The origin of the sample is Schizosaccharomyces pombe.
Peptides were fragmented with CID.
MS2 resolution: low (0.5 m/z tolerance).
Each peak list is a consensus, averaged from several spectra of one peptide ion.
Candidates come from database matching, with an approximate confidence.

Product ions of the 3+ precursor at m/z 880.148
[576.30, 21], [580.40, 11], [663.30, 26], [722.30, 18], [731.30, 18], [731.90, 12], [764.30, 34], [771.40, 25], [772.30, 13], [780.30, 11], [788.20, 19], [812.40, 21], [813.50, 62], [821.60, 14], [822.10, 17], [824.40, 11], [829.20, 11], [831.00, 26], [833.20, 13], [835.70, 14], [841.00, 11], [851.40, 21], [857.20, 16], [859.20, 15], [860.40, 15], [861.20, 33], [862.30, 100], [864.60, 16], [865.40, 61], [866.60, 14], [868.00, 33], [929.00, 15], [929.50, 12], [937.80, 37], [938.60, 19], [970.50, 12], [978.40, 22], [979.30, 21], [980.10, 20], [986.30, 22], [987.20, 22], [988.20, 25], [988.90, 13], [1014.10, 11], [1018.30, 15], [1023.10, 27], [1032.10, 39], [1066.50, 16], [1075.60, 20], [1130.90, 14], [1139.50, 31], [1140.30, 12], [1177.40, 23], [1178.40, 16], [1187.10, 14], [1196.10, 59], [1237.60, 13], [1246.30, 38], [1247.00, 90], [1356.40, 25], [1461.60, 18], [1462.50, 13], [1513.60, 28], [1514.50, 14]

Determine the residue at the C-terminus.
Lysine, written K.

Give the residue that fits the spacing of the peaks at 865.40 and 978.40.
The observed gap, 113.00, agrees with the residue mass of leucine or isoleucine (L/I), 113.08.

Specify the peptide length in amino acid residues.
Length: 25 residues.

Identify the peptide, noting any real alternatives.
1) EHDSILGVVNIPLATTLTTSSQLTK 0.99

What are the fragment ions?
576.30 -> y5+, 663.30 -> y6+, 731.30 -> y14++, 764.30 -> y7+, 771.40 -> b15-H2O++, 780.30 -> b15++, 788.20 -> y15++, 831.00 -> b16++, 851.40 -> b8+, 865.40 -> y8+, 866.60 -> y8+ 13C, 929.00 -> b18-H2O++, 937.80 -> b18++, 978.40 -> y9+, 1023.10 -> b20-H2O++, 1032.10 -> b20++, 1066.50 -> b21-H2O++, 1075.60 -> b21++, 1139.50 -> b22++, 1187.10 -> y23++ or b23-H2O++, 1196.10 -> b23++, 1237.60 -> b24-H2O++, 1247.00 -> b24++

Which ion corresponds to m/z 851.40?
mz=851.40; ion=b8+; description=the first 8 residues (EHDSILGV), charge 1+

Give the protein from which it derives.
Meiotically up-regulated gene 190 protein (mug190, Q9USG8), residues 755 to 779.